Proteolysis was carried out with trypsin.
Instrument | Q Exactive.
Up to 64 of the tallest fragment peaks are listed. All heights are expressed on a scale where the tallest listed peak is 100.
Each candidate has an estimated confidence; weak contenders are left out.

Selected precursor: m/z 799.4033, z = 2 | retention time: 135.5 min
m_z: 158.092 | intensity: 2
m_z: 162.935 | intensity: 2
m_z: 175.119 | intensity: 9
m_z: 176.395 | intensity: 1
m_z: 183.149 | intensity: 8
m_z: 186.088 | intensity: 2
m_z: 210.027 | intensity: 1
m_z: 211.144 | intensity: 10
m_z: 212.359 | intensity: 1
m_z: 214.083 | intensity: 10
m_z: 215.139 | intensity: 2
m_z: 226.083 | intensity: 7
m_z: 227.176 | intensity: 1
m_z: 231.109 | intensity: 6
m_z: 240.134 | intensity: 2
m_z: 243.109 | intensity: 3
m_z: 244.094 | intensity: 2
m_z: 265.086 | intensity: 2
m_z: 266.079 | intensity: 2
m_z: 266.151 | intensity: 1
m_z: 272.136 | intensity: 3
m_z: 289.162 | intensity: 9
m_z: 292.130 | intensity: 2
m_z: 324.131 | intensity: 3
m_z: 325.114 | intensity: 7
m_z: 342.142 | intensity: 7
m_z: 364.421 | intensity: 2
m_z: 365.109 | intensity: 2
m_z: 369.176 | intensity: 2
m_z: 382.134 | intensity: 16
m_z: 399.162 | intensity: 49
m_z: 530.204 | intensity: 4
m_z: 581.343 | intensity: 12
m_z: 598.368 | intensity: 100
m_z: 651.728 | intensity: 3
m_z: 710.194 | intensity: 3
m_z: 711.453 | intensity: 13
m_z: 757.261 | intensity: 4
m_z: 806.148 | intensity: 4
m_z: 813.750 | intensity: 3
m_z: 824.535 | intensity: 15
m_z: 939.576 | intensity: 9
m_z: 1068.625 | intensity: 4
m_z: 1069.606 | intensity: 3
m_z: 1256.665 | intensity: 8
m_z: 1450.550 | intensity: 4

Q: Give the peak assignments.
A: y1 +R (175.119); y2 +N (289.162); y5 +PLV (598.368); y6 +I (711.453); y7 +L (824.535); y11 (1256.665); b2 +[Acetyl]-GN (214.083); b3 +Q (342.142); b4 +G (399.162); b5 +M (530.204); y1-NH3 (158.092); y2-NH3 (272.136); y5-NH3 (581.343); b3-H2O (324.131); b3-NH3 (325.114); b4-NH3 (382.134); a2 (186.088); IP-CO internal (183.149); IP internal (211.144); LI internal (227.176); NQ internal (243.109)

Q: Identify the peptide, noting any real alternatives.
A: {"[Acetyl]-GNQGMEDLIPLVNR": "99%"}

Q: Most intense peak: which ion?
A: You are looking at y5 at m/z 598.368, which corresponds to the last 5 residues (PLVNR), charge 1+.

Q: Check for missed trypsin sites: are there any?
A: No site was missed.

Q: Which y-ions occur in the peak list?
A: y1, y2, y5, y6, y7 and y11.